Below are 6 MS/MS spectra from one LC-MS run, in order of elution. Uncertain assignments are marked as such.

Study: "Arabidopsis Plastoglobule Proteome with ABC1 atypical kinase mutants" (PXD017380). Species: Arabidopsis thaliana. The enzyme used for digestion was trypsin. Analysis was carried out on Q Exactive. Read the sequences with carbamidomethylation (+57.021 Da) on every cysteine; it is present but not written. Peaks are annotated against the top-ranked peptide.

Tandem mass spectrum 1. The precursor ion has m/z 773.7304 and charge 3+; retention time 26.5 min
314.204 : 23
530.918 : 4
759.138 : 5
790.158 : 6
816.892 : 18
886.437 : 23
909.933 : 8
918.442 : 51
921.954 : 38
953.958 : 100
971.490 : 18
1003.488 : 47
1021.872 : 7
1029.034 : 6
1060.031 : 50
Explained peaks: y16^2 918.442, y17^2 953.958, y18^2 1003.488, y19^2 1060.031, b3 314.204, y16-CH4SO^2 886.437, y16-NH3^2 909.933, y17-CH4SO^2 921.954, y18-CH4SO^2 971.490
Candidates:
1. SIIVAGFAESKKDHGNEM(ox)IEK, 0.60
Neutral mass: 2318.169 Da

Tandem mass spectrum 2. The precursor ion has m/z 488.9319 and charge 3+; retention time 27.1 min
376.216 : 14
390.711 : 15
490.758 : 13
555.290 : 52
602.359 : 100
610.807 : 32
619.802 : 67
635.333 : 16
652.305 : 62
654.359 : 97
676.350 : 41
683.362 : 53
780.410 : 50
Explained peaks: y5 652.305, y6 780.410, y6^2 390.711, y8^2 490.758, y9^2 555.290, y10^2 619.802, y11^2 676.350, y10-H2O^2 610.807
Candidates:
1. LIEETVKSENFR, 0.99
Modifications: none
Neutral mass: 1463.774 Da

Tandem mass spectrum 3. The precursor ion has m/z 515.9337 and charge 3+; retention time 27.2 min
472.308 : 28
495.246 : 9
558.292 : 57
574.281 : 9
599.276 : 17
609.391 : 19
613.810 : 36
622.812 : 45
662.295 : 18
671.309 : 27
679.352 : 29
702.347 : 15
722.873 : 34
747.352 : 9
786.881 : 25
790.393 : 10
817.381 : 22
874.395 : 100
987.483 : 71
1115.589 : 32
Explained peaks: y4 574.281, y5 702.347, y6 817.381, y7 874.395, y8 987.483, y9 1115.589, y9^2 558.292, y10^2 622.812, y11^2 679.352, y12^2 722.873, y10-H2O^2 613.810
Candidates:
1. TSIEKIGDQTYYK, 0.99
Modifications: none
Neutral mass: 1544.779 Da

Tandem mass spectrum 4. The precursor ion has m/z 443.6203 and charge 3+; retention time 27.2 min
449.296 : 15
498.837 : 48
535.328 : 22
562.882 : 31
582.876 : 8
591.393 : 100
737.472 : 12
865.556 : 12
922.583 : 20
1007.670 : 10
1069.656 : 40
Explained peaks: y8^2 449.296, y9^2 498.837, y10^2 562.882, y11^2 591.393, b10 1069.656, b10^2 535.328, b11-H2O^2 582.876
Candidates:
1. FGKVTRPILGIK, 0.90
Modifications: none
Neutral mass: 1327.839 Da

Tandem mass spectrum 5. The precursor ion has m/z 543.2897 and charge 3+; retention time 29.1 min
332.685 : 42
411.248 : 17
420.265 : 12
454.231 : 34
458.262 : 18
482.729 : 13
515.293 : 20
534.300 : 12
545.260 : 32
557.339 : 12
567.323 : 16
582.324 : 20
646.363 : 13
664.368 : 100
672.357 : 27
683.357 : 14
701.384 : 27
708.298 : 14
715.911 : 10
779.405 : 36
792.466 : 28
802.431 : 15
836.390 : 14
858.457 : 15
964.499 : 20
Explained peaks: y4 454.231, y5 567.323, y6 664.368, y6^2 332.685, y7 779.405, b3 420.265, b9 964.499, y6-H2O 646.363
Candidates:
1. KKYPGGAFDPLGYSK, 0.90
Modifications: none
Neutral mass: 1626.847 Da

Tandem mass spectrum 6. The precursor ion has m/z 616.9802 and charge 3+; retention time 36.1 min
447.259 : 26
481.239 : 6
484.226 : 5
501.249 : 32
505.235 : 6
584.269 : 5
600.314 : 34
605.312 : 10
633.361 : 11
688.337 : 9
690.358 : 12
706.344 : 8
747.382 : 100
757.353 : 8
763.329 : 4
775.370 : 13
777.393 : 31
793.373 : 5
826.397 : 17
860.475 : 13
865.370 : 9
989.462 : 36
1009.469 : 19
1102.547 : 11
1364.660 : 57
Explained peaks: y3 501.249, y4 600.314, y5 747.382, y6 860.475, y10 1364.660, b7 826.397, b8 989.462, b9 1102.547, y3-NH3 484.226
Candidates:
1. IENKPEDYIFVYYR, 0.90
Modifications: none
Neutral mass: 1847.919 Da